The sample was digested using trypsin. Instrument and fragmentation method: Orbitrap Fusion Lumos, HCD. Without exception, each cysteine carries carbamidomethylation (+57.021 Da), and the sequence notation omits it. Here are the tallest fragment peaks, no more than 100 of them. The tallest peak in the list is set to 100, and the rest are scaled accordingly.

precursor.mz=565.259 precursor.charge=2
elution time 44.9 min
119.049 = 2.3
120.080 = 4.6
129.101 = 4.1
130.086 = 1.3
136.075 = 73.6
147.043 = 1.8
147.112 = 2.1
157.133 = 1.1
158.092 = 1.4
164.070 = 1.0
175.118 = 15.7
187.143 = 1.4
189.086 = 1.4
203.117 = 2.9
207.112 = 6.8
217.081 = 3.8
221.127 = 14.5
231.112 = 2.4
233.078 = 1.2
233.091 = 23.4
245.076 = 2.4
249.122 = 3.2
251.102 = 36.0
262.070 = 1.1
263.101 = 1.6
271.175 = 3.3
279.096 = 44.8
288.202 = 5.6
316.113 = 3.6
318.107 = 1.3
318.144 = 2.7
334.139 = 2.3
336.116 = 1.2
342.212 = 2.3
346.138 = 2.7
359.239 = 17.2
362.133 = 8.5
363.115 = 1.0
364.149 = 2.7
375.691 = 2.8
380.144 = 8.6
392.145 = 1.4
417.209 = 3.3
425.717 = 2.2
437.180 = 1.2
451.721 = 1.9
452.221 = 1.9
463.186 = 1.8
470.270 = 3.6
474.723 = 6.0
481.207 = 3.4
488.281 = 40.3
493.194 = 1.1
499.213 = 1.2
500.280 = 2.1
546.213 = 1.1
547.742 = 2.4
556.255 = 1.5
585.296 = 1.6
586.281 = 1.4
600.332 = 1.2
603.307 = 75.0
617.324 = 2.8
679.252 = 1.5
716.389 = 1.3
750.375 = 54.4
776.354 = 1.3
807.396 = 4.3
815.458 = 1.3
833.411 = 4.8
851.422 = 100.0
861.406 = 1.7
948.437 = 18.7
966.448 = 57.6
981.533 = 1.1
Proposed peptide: YDTFDEAIR
Confidence: 99%
PTMs: none
Matched intensity: 87%
Cleavages seen: 8 of 8
Measured neutral mass: 1128.503 Da
Residues the ladder does not order: none
Ion assignments: 175.118 y(1) +R, 288.202 y(2) +I, 359.239 y(3) +A, 488.281 y(4) +E, 603.307 y(5) +D, 750.375 y(6) +F, 375.691 y(6) 2+, 851.422 y(7) +T, 966.448 y(8) +D, 279.096 b(2) +YD, 380.144 b(3) +T, 158.092 y(1)-NH3, 271.175 y(2)-NH3, 342.212 y(3)-NH3, 470.270 y(4)-H2O, 585.296 y(5)-H2O, 586.281 y(5)-NH3, 833.411 y(7)-H2O, 417.209 y(7)-H2O 2+, 948.437 y(8)-H2O, 474.723 y(8)-H2O 2+, 362.133 b(3)-H2O, 251.102 a(2), 556.255 precursor-H2O 2+, 189.086 internal-DT-CO, 217.081 internal-DT, 221.127 internal-TF-CO, 231.112 internal-TF-H2O, 245.076 internal-DE, 249.122 internal-TF, 263.101 internal-FD, 316.113 internal-DEA, 346.138 internal-DTF-H2O, 364.149 internal-DTF, 392.145 internal-FDE, 493.194 internal-TFDE, 120.080 F immonium, 136.075 Y immonium